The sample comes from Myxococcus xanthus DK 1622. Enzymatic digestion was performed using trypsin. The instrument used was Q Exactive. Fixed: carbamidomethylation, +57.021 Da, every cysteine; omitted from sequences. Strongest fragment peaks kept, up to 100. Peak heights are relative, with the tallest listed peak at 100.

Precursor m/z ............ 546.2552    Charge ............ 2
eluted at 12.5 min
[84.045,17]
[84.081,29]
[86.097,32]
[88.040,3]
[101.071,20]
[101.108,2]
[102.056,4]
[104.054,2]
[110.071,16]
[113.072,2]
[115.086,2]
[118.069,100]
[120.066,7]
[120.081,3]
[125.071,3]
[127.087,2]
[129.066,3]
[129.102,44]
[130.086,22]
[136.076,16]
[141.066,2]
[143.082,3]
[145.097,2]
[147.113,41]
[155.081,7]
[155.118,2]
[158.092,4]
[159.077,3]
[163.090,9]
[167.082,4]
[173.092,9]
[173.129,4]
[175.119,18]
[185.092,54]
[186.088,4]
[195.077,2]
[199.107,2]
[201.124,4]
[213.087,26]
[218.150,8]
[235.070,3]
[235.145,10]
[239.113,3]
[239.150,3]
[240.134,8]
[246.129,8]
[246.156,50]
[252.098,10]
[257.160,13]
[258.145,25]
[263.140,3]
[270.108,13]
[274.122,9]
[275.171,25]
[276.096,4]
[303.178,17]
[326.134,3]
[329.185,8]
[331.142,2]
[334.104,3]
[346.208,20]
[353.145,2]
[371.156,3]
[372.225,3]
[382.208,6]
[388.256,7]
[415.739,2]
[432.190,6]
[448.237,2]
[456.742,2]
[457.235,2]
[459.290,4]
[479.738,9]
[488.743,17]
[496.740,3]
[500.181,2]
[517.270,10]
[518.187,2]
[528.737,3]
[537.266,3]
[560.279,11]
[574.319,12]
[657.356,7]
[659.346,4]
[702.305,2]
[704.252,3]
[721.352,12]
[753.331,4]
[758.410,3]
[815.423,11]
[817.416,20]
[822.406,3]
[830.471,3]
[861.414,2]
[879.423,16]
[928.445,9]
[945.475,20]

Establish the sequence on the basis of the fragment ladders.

With m/z 546.2552 and charge 2+, the precursor has a neutral mass of 1090.496 Da.

Reading the y ions from the C-terminus, with water plus a proton (19.018) as the start:
y1 147.113: +128.095 = K
y2 275.171: +128.058 = Q
y3 388.256: +113.085 = L/I
y4 459.290: +71.034 = A
y5 574.319: +115.029 = D
y6 721.352: +147.033 = M(+15.99)
y7 822.406: +101.054 = T
y8 879.423: +57.017 = G
Remaining mass between the last y ion and MH+: 212.08 = a gap (could be D + P, in either order)

b series read N-terminus first; origin at a proton (1.007):
b2 213.087: +212.080 = a gap (could be D + P, in either order)
b3 270.108: +57.021 = G
b4 371.156: +101.048 = T
b5 518.187: +147.031 = M(+15.99)
b? 704.252: +186.065 = a gap (could be W, or A + D, or E + G, in either order)
Final b -> MH+ less water: 369.24 = residues not identified by this step

Result: <gap 212.080>GTM(+15.99)DALQK, incomplete where a mass is shown. Read L as L or I.

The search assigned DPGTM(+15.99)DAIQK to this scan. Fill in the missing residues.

The gap of 212.080 is DP, calculated 212.080.
Whole peptide: calculated 1090.496 Da, measured 1090.496.

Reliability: 0.99
Annotation: imm Q-NH3 at 84.045 | imm K-NH3 at 84.081 | imm L/I at 86.097 | a1 at 88.040 | imm Q at 101.071 | imm K at 101.108 | imm M at 104.054 | y1-H2O at 129.102 | y1-NH3 at 130.086 | y1 at 147.113 | a2 at 185.092 | b2-H2O at 195.077 | b2 at 213.087 | b3-H2O at 252.098 | y2-H2O at 257.160 | y2-NH3 at 258.145 | b3 at 270.108 | y2 at 275.171 | internal M(+15.99)DA at 334.104 | b4-H2O at 353.145 | b4 at 371.156 | y3 at 388.256 | y9-CH4SO²⁺ at 456.742 | y4 at 459.290 | y9-H2O²⁺ at 479.738 | y9²⁺ at 488.743 | b5-H2O at 500.181 | b5 at 518.187 | y5 at 574.319 | y6-CH4SO at 657.356 | b7 at 704.252 | y6 at 721.352 | y8-CH4SO at 815.423 | y7 at 822.406 | y8-H2O at 861.414 | y8 at 879.423